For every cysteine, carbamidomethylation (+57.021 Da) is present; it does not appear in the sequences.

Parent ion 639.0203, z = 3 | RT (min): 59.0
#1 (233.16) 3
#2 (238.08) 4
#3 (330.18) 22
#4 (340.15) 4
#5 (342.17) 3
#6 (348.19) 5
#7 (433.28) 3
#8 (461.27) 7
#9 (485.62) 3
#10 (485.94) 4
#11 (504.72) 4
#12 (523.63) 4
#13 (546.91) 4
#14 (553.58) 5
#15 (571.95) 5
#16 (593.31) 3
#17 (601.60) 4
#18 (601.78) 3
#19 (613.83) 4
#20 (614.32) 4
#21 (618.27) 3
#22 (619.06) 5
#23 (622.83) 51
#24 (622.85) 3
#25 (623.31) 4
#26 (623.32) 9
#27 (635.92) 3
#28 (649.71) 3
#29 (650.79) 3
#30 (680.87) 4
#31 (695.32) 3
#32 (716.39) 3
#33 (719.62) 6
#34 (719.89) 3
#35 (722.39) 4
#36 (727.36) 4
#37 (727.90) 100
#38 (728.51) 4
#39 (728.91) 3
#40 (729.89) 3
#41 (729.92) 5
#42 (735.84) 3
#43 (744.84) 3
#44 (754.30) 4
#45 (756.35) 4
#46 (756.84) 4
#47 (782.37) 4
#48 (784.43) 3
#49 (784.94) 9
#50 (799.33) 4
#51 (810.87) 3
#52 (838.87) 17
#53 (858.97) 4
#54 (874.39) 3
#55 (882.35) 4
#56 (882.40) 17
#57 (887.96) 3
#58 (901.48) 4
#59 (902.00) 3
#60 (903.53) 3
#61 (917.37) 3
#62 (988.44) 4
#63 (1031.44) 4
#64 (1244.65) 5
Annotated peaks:
1244.65: y10
622.83: y10++
727.90: y12++ +PL
784.43: y13++ +I
901.48: y15++ +SF
348.19: b3 +LSF
461.27: b4 +I
614.32: y10-NH3++
330.18: b3-H2O
433.28: a4
Hits:
#1 LSFIPLPQNHYIFIGR: probable, 90%
Modifications: none
Elemental formula: C93H139N23O21
Precursor error: -6.5 ppm
Bond coverage: 4 of 15
Source protein: FHA domain-containing protein (NEF87_001988, A0ABY6HQB2)
Location: 15-30

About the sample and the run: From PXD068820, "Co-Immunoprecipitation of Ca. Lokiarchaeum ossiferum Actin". In terms of species, the sample is from Candidatus Lokiarchaeum ossiferum. Recorded for this sample: material: formaldehyde-crosslinked cell lysate; treatment: IgG beads (control); extract: immunoprecipitation, on-bead digest. Proteins were cut into peptides with trypsin. Run on timsTOF HT.